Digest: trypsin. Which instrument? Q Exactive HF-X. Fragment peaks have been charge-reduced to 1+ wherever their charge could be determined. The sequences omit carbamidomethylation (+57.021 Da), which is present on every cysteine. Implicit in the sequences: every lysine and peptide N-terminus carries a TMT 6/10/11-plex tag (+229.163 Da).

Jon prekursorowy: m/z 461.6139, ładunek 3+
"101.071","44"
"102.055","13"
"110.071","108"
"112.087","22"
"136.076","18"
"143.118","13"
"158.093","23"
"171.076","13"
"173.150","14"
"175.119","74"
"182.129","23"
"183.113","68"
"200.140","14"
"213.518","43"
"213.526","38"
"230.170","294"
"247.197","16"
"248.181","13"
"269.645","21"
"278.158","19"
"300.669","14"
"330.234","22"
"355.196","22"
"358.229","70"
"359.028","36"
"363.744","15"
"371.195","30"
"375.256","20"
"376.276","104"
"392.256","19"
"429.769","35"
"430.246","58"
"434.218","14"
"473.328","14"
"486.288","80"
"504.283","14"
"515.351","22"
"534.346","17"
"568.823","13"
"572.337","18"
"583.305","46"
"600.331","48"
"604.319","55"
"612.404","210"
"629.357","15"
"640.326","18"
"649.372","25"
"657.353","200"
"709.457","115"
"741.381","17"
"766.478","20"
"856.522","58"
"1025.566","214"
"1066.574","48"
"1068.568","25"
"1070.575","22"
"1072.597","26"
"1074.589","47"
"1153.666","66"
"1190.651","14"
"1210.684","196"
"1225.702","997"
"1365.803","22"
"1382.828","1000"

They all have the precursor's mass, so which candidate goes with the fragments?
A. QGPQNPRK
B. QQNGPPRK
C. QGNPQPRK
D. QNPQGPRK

Choice B (QQNGPPRK).

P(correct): 0.99
Marked peaks: y1 = 376.276 | y4++ = 363.744 | y5++ = 392.256 | b1 = 358.229 | b2 = 486.288 | b3 = 600.331 | b4 = 657.353 | b7++ = 504.283 | y2-NH3 = 515.351 | y3-NH3 = 612.404 | y4-NH3 = 709.457 | y5-NH3 = 766.478 | b3-NH3 = 583.305 | b4-NH3 = 640.326 | a1 = 330.234 | a3 = 572.337 | a4 = 629.357 | prec = 1382.828 | imm Q = 101.071 | imm R-NH3 = 112.087 | whole tag = 230.170